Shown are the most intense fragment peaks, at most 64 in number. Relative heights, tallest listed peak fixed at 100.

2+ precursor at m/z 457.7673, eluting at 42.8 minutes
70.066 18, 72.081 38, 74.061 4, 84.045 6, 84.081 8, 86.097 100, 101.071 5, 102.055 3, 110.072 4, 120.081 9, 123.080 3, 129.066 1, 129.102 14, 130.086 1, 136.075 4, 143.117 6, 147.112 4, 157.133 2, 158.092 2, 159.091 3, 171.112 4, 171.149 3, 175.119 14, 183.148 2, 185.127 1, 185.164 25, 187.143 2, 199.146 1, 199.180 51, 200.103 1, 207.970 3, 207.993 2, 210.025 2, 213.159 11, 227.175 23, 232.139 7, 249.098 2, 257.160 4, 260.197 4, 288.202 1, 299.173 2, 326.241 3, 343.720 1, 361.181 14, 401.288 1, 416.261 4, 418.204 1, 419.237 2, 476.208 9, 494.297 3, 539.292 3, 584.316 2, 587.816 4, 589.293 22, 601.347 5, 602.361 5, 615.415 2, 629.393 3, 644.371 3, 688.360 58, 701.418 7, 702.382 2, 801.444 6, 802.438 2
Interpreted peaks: 175.119 = y1 +R | 232.139 = y2 +G | 361.181 = y3 +E | 476.208 = y4 +D | 589.293 = y5 +L | 688.360 = y6 +V | 801.444 = y7 +I | 227.175 = b2 +II | 326.241 = b3 +V | 158.092 = y1-NH3 | 199.180 = a2 | 185.164 = internal IV-CO | 213.159 = internal IV | 72.081 = immonium V | 84.045 = immonium E-H2O | 86.097 = immonium L/I | 102.055 = immonium E
Best match: IIVLDEGR [0.99]
Modifications: none; Elemental formula: C40H71N11O13; Monoisotopic mass: 913.5233 Da; Mass error: -3.5 ppm; Matched intensity: 70%; Cleavages seen: 7 of 7; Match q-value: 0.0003; Species: Amycolatopsis mediterranei; Measured neutral mass: 913.520 Da; Order not shown by the fragments: none

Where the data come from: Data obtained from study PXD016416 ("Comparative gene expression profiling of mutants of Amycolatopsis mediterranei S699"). Species: Amycolatopsis mediterranei S699. Recorded for this sample: material: cells. Proteins were subjected to digestion with trypsin. Which instrument? Q Exactive.